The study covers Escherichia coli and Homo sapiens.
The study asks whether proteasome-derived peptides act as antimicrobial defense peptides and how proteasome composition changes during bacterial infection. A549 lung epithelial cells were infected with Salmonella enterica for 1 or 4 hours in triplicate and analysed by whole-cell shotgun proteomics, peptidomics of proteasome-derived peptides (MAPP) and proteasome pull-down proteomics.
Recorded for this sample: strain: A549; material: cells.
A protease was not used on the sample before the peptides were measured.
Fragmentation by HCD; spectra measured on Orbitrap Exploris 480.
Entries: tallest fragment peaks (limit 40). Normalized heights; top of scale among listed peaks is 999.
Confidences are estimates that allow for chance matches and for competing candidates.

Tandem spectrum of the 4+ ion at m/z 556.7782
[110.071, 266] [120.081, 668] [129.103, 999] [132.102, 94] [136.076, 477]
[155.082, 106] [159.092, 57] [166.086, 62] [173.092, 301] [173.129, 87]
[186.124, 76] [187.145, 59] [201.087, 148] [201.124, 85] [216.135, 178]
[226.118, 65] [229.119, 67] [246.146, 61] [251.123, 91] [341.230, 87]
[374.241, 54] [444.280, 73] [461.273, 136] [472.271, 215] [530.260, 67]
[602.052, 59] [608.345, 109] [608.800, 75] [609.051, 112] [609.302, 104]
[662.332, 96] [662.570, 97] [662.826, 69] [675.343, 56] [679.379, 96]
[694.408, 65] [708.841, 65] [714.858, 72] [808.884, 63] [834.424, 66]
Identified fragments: immonium F 120.081; y1 132.102; immonium Y 136.076; a2 173.092; b2 201.087; int(SK) 216.135; y2-17 229.119; y2 246.146; y3 374.241; y4 461.273; y5 608.345; y16(3+) 675.343; y6 679.379; b11(2+) 708.841; b13(2+) 808.884
Proposed peptides:
1) AEDKENYKKFYEAFSKNL - probable
Modifications: none
Calculated monoisotopic mass: 2223.0848 Da
Share of listed intensity explained: 45%
Cleavages seen: 8 of 17
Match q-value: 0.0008
Observed mass: 2223.084 Da